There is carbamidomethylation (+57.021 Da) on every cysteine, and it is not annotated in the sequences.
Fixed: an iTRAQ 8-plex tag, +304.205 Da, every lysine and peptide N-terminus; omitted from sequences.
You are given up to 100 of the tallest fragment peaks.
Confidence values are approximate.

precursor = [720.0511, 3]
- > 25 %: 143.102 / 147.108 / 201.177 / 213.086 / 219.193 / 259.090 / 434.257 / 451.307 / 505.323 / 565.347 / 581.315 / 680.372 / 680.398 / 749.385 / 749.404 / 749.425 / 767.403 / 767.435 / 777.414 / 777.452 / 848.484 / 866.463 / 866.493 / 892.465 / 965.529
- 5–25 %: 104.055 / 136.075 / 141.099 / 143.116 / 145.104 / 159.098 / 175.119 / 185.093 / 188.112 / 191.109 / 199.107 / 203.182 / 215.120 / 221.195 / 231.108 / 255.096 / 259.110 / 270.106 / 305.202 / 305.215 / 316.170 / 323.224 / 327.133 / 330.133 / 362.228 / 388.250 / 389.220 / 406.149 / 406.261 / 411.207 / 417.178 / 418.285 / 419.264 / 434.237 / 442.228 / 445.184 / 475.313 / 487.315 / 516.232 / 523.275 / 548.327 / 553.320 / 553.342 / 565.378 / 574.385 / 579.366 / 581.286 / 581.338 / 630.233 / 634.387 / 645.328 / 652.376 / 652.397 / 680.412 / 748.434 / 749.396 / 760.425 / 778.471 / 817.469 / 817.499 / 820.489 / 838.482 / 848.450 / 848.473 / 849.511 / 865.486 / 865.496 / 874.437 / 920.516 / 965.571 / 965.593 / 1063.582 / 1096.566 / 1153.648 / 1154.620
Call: EFVSVVMGIDPDNK [99%]
Explained intensity: 29% | Cleavages seen: 8 of 13 | Measured neutral mass: 2157.131 Da
Annotated peaks: 866.493 -> b5; 434.257 -> b1; 581.315 -> b2; 749.404 -> b4-18; 777.452 -> y4; 680.398 -> b3; 767.435 -> b4; 848.484 -> b5-18; 892.465 -> y5; 965.571 -> b6; 305.215 -> intact tag; 406.261 -> a1; 104.055 -> immonium M; 327.133 -> int. PDN; 389.220 -> y4^2; 760.425 -> y4-17; 553.320 -> a2; 548.327 -> y2-17; 523.275 -> y7-17^2; 652.397 -> a3

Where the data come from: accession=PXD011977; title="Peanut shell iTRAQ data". Derived from Arachis hypogaea. Enzymatic digestion was performed using trypsin. Note that the instrument was TripleTOF 5600.